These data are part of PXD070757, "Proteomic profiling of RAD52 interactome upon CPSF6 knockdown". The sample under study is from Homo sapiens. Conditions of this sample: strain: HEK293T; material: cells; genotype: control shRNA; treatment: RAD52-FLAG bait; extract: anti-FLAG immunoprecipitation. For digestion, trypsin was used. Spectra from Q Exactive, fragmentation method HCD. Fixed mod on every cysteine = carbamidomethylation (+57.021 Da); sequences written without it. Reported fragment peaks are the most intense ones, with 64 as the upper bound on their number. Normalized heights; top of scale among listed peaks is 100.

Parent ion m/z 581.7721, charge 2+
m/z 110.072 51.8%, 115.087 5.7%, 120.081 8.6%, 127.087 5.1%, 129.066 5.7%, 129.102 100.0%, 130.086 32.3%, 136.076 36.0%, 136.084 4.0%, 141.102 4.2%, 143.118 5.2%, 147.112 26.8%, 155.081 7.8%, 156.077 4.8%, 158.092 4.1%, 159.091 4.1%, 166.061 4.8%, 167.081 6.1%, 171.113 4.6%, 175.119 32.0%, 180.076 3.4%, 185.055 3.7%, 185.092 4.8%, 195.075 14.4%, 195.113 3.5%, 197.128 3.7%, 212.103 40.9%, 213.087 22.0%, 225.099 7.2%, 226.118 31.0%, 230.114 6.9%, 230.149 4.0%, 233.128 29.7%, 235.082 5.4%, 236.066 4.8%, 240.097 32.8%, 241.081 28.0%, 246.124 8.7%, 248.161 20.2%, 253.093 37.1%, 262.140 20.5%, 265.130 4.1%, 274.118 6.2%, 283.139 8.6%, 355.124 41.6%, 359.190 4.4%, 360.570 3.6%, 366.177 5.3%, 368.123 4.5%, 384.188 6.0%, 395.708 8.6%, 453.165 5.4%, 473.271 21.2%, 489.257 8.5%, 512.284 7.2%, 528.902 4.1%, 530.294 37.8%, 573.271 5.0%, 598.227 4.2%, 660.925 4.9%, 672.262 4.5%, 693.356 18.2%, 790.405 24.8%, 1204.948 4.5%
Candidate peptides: {"QEDPYGPQTK": "99%"}
Mods: none | Elemental formula: C50H75N13O19 | Calculated mass: 1161.5302 Da | Mass error: -0.5 ppm | Cleavages seen: 6 of 9 | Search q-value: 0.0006 | Residues the ladder does not order: Q1-D3, P7-Q8
Marked peaks: 129.102 -> y1-H2O, 130.086 -> y1-NH3, 136.076 -> immonium Y, 147.112 -> y1, 230.114 -> a2, 230.149 -> y2-H2O, 240.097 -> b2-H2O, 241.081 -> b2-NH3, 248.161 -> y2, 283.139 -> int. GPQ, 355.124 -> b3-H2O, 359.190 -> y3-NH3, 384.188 -> int. GPQT, 395.708 -> y7²⁺, 453.165 -> b4-NH3, 473.271 -> y4, 512.284 -> y5-H2O, 530.294 -> y5, 672.262 -> b6-H2O, 693.356 -> y6, 790.405 -> y7